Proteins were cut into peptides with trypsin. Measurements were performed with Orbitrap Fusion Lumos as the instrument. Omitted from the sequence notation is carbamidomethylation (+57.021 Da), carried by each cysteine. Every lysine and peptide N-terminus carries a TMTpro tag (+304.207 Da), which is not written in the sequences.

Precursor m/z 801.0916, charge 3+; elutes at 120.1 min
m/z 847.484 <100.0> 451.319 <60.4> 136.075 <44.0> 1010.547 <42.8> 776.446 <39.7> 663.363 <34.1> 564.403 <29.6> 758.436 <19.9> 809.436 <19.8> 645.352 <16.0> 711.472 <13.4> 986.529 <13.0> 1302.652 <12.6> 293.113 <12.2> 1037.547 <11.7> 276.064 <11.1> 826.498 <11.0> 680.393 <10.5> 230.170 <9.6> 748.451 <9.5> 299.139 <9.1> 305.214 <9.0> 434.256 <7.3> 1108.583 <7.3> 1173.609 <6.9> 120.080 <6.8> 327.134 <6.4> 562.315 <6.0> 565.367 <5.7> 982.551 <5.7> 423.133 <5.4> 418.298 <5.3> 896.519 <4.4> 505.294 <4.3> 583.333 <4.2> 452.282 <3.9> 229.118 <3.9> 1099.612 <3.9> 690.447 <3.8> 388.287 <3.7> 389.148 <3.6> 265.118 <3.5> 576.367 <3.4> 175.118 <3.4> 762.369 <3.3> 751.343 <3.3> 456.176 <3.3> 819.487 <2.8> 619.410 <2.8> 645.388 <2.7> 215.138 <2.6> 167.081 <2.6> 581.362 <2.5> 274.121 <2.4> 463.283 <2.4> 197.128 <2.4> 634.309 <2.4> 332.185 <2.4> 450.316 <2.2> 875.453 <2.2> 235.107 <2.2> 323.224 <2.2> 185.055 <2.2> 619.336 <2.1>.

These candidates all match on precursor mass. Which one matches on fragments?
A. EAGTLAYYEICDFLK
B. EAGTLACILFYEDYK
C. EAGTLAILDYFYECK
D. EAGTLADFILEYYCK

A, EAGTLAYYEICDFLK. Series b and y, matched ions: 15 for A, 7 for B, 7 for C and 7 for D.

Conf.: 0.99
Ions assigned:
m/z 120.080: immonium F
m/z 136.075: immonium Y
m/z 197.128: int. TL-H2O
m/z 215.138: int. TL
m/z 235.107: int. AY
m/z 265.118: int. YE-CO
m/z 274.121: int. IC
m/z 276.064: int. CD
m/z 293.113: int. YE
m/z 299.139: int. YY-CO
m/z 305.214: intact tag
m/z 327.134: int. YY
m/z 389.148: int. ICD
m/z 423.133: int. CDF
m/z 434.256: b1
m/z 451.319: y1
m/z 456.176: int. YYE
m/z 505.294: b2
m/z 562.315: b3
m/z 564.403: y2
m/z 645.352: b4-H2O
m/z 663.363: b4
m/z 711.472: y3
m/z 748.451: a5
m/z 758.436: b5-H2O
m/z 776.446: b5
m/z 819.487: a6
m/z 826.498: y4
m/z 847.484: b6
m/z 982.551: a7
m/z 986.529: y5
m/z 1010.547: b7
m/z 1099.612: y6
m/z 1173.609: b8
m/z 1302.652: b9
Probable co-eluting peptide: FLDELDAVEMD (2+, m/z 800.89): b2 565.367, b3 680.393, b4 809.436, b6 1037.547, b7 1108.583